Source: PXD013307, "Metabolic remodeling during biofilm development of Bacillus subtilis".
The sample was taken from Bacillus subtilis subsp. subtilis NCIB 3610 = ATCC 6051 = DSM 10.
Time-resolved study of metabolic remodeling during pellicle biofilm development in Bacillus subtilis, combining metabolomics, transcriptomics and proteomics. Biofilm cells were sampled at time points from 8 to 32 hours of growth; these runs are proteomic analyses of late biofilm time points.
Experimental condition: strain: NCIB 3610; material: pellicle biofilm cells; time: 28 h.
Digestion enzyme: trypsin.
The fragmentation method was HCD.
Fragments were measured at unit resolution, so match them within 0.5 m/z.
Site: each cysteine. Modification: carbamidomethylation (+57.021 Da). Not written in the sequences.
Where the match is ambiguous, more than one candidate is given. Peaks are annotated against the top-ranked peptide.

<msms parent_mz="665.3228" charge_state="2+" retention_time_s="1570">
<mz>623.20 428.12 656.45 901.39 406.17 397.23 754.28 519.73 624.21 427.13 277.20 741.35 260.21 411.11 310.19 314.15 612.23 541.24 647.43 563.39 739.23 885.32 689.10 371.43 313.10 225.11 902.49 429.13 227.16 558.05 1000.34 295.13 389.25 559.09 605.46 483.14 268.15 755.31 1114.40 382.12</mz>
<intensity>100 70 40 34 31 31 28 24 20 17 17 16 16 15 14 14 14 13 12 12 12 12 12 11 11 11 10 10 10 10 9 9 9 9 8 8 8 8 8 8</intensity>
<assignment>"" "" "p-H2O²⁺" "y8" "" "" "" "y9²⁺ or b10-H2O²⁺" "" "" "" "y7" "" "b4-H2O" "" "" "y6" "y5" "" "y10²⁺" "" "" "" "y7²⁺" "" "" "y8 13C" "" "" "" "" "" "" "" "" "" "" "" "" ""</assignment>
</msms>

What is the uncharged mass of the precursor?
Computed: 1328.631 Da. Method: (m/z − 1.00728) × 2.

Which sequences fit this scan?
GFSHCEAGPLVR
Confidence: 99%
Other possibilities: n/a

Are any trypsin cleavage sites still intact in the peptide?
Missed cleavages: none.

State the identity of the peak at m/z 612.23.
At m/z 612.23 the ion is y6, which denotes the last 6 residues (AGPLVR), charge 1+.

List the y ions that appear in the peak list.
y5, y6, y7, y8 and y10.